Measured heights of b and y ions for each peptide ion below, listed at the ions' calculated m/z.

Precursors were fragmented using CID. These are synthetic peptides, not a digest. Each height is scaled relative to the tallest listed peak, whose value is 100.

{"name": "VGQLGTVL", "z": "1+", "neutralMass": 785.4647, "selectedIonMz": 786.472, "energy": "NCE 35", "peaks": [[285.156, 4, "b3"], [398.240, 6, "b4"], [455.261, 6, "b5"], [502.324, 15, "y5"], [556.309, 19, "b6"], [630.382, 6, "y6"], [655.377, 100, "b7"]]}

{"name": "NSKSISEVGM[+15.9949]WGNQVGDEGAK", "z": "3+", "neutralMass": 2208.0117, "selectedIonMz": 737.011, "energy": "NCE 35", "peaks": [[260.124, 1, "y5++"], [275.171, 8, "y3"], [288.635, 5, "y6++"], [309.166, 1, "b6++"], [330.177, 3, "b3"], [373.688, 12, "b7++"], [402.198, 4, "y8++"], [404.214, 13, "y4"], [417.209, 13, "b4"], [423.222, 4, "b8++"], [451.733, 8, "b9++"], [459.220, 8, "y9++"], [487.731, 5, "y10++"], [519.241, 19, "y5"], [525.250, 10, "b10++"], [530.293, 10, "b5"], [576.262, 100, "y6"], [580.770, 22, "y11++"], [617.325, 14, "b6"], [618.290, 31, "b11++"], [646.801, 17, "b12++"], [654.288, 29, "y12++"], [675.331, 74, "y7"], [682.799, 95, "y13++"], [703.822, 26, "b13++"], [746.368, 16, "b7"], [767.851, 34, "b14++"], [796.854, 10, "y15++"], [803.389, 27, "y8"], [817.386, 78, "b15++"], [840.370, 30, "y16++"], [845.436, 48, "b8"], [896.912, 6, "y17++"], [902.458, 16, "b9"], [903.410, 23, "b17++"], [917.432, 34, "y9"], [940.428, 10, "y18++"], [967.931, 22, "b18++"], [974.454, 73, "y10"], [996.442, 21, "b19++"], [1004.476, 29, "y19++"], [1031.960, 26, "b20++"], [1047.992, 9, "y20++"], [1049.493, 27, "b10"], [1160.533, 21, "y11"], [1235.573, 8, "b11"], [1292.594, 5, "b12"], [1307.568, 3, "y12"], [1364.590, 5, "y13"], [1406.637, 1, "b13"]]}

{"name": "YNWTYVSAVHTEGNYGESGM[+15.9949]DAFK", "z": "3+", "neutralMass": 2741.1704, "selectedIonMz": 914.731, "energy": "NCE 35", "peaks": [[278.114, 7, "b2"], [294.181, 2, "y2"], [365.218, 2, "y3"], [464.193, 9, "b3"], [565.241, 9, "b4"], [646.267, 6, "y12++"], [684.302, 9, "y6"], [710.788, 10, "y13++"], [726.333, 2, "b12++"], [728.304, 11, "b5"], [754.844, 2, "b13++"], [761.312, 4, "y14++"], [771.334, 20, "y7"], [811.865, 12, "b14++"], [827.372, 12, "b6"], [829.841, 28, "y15++"], [879.375, 33, "y16++"], [893.397, 18, "b15++"], [900.377, 14, "y8"], [921.908, 2, "b16++"], [957.398, 36, "y9"], [958.410, 86, "y18++"], [986.429, 14, "b17++"], [1007.944, 82, "y19++"], [1029.945, 8, "b18++"], [1084.510, 7, "b9"], [1089.476, 80, "y20++"], [1120.462, 7, "y10"], [1131.974, 12, "b20++"], [1140.000, 89, "y21++"], [1189.487, 2, "b21++"], [1221.569, 4, "b10"], [1225.005, 16, "b22++"], [1233.039, 100, "y22++"], [1234.505, 35, "y11"], [1290.061, 19, "y23++"], [1291.526, 8, "y12"], [1298.540, 7, "b23++"], [1420.568, 3, "y13"], [1451.659, 2, "b12"], [1521.616, 2, "y14"], [1658.675, 2, "y15"]]}

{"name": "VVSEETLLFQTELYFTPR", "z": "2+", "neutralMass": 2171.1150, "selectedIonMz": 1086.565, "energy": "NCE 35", "peaks": [[373.219, 57, "y3"], [415.219, 6, "b4"], [520.288, 54, "y4"], [544.261, 6, "b5"], [577.796, 3, "y9++"], [645.309, 3, "b6"], [651.330, 6, "y10++"], [683.351, 100, "y5"], [707.872, 6, "y11++"], [758.393, 23, "b7"], [796.435, 34, "y6"], [814.938, 11, "y13++"], [871.477, 49, "b8"], [879.459, 11, "y14++"], [925.478, 29, "y7"], [943.980, 31, "y15++"], [987.496, 11, "y16++"], [1018.546, 49, "b9"], [1026.526, 63, "y8"], [1146.604, 9, "b10"], [1154.584, 49, "y9"], [1247.652, 14, "b11"], [1301.652, 83, "y10"], [1376.694, 14, "b12"], [1414.737, 40, "y11"], [1489.778, 31, "b13"], [1527.821, 11, "y12"], [1628.868, 40, "y13"], [1652.842, 31, "b14"], [1799.910, 57, "b15"], [1900.958, 23, "b16"]]}

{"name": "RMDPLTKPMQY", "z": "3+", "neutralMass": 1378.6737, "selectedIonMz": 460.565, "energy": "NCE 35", "peaks": [[182.081, 35, "y1"], [307.160, 12, "b5++"], [310.140, 2, "y2"], [357.684, 7, "b6++"], [384.191, 4, "y6++"], [403.176, 19, "b3"], [421.731, 1, "b7++"], [489.260, 3, "y8++"], [500.229, 23, "b4"], [535.778, 8, "b9++"], [538.233, 5, "y4"], [599.807, 100, "b10++"], [613.313, 10, "b5"], [666.328, 3, "y5"], [714.360, 11, "b6"], [767.376, 16, "y6"]]}

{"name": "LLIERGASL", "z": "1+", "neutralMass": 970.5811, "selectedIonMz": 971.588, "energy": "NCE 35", "peaks": [[340.259, 1, "b3"], [469.302, 5, "b4"], [503.294, 25, "y5"], [625.403, 29, "b5"], [632.336, 3, "y6"], [682.425, 3, "b6"], [745.420, 4, "y7"], [753.462, 7, "b7"], [840.494, 17, "b8"], [858.504, 100, "y8"]]}

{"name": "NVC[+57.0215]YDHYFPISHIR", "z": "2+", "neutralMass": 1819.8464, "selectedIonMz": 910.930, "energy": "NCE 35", "peaks": [[288.203, 2, "y2"], [374.149, 6, "b3"], [425.262, 5, "y3"], [476.685, 1, "b7++"], [512.294, 14, "y4"], [537.213, 2, "b4"], [585.314, 12, "y9++"], [625.378, 3, "y5"], [642.828, 1, "y10++"], [652.240, 7, "b5"], [698.803, 2, "b11++"], [722.431, 100, "y6"], [724.359, 8, "y11++"], [767.333, 1, "b12++"], [789.298, 21, "b6"], [804.375, 53, "y12++"], [823.875, 3, "b13++"], [853.909, 9, "y13++"], [869.499, 70, "y7"], [952.362, 37, "b7"], [1032.562, 37, "y8"], [1099.430, 55, "b8"], [1169.621, 55, "y9"], [1196.483, 3, "b9"], [1284.648, 19, "y10"], [1309.567, 11, "b10"], [1396.599, 2, "b11"], [1447.712, 10, "y11"], [1533.658, 3, "b12"], [1607.742, 5, "y12"], [1646.742, 6, "b13"]]}

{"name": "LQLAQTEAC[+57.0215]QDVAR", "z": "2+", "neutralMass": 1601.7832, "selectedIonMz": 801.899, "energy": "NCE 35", "peaks": [[242.150, 17, "b2"], [246.156, 8, "y2"], [345.224, 10, "y3"], [355.234, 25, "b3"], [426.271, 22, "b4"], [460.251, 21, "y4"], [525.238, 3, "y9++"], [554.330, 18, "b5"], [588.310, 22, "y5"], [589.267, 8, "y10++"], [624.786, 2, "y11++"], [655.377, 15, "b6"], [681.328, 36, "y12++"], [745.357, 8, "y13++"], [748.341, 64, "y6"], [784.420, 50, "b7"], [819.378, 90, "y7"], [855.457, 14, "b8"], [948.420, 62, "y8"], [1015.488, 8, "b9"], [1049.468, 100, "y9"], [1143.546, 14, "b10"], [1177.527, 64, "y10"], [1248.564, 55, "y11"], [1258.573, 11, "b11"], [1357.642, 15, "b12"], [1361.648, 47, "y12"], [1428.679, 12, "b13"]]}

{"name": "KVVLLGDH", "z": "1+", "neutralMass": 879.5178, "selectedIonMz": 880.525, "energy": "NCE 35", "peaks": [[271.104, 1, "y2"], [327.239, 2, "b3"], [328.125, 3, "y3"], [440.323, 5, "b4"], [441.209, 14, "y4"], [553.407, 25, "b5"], [554.293, 18, "y5"], [610.429, 10, "b6"], [653.362, 14, "y6"], [725.456, 100, "b7"], [752.430, 8, "y7"]]}

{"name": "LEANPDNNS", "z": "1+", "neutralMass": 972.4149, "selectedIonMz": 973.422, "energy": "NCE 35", "peaks": [[428.214, 5, "b4"], [546.215, 100, "y5"], [640.294, 7, "b6"], [754.337, 13, "b7"], [868.380, 42, "b8"]]}

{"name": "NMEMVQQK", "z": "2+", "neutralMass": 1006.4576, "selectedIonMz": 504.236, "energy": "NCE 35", "peaks": [[147.113, 2, "y1"], [246.091, 36, "b2"], [275.171, 10, "y2"], [375.133, 31, "b3"], [403.230, 36, "y3"], [447.215, 36, "y7++"], [605.242, 25, "b5"], [633.339, 49, "y5"], [733.301, 24, "b6"], [762.381, 100, "y6"], [861.359, 10, "b7"]]}

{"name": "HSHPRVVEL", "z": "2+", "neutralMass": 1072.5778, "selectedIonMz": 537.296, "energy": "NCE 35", "peaks": [[225.098, 56, "b2"], [362.157, 6, "b3"], [407.228, 22, "b7++"], [425.251, 22, "y7++"], [468.767, 39, "y8++"], [471.749, 83, "b8++"], [712.435, 94, "y6"], [813.448, 11, "b7"], [849.494, 100, "y7"], [936.526, 17, "y8"]]}

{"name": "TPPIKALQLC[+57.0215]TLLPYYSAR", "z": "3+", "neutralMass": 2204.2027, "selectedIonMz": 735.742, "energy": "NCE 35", "peaks": [[333.188, 1, "y3"], [378.687, 13, "y6++"], [409.245, 3, "b4"], [435.229, 4, "y7++"], [481.805, 2, "b9++"], [496.251, 4, "y4"], [537.340, 1, "b5"], [561.821, 4, "b10++"], [612.344, 6, "b11++"], [622.311, 2, "y10++"], [659.315, 3, "y5"], [668.886, 35, "b12++"], [678.853, 2, "y11++"], [721.461, 2, "b7"], [725.429, 62, "b13++"], [756.367, 100, "y6"], [799.424, 1, "y13++"], [849.519, 4, "b8"], [869.452, 28, "y7"], [937.018, 1, "b16++"], [962.603, 7, "b9"], [982.536, 7, "y8"], [1004.058, 20, "y17++"], [1083.583, 5, "y9"], [1122.634, 2, "b10"], [1243.614, 1, "y10"], [1336.766, 1, "b12"], [1449.850, 3, "b13"]]}

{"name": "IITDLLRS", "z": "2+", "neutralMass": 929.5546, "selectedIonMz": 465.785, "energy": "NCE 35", "peaks": [[227.175, 31, "b2"], [262.151, 6, "y2"], [328.223, 4, "b3"], [352.701, 3, "y6++"], [375.235, 9, "y3"], [409.243, 1, "y7++"], [413.263, 48, "b7++"], [443.250, 5, "b4"], [488.319, 4, "y4"], [556.334, 5, "b5"], [603.346, 8, "y5"], [669.418, 4, "b6"], [704.394, 100, "y6"], [817.478, 2, "y7"], [825.519, 3, "b7"]]}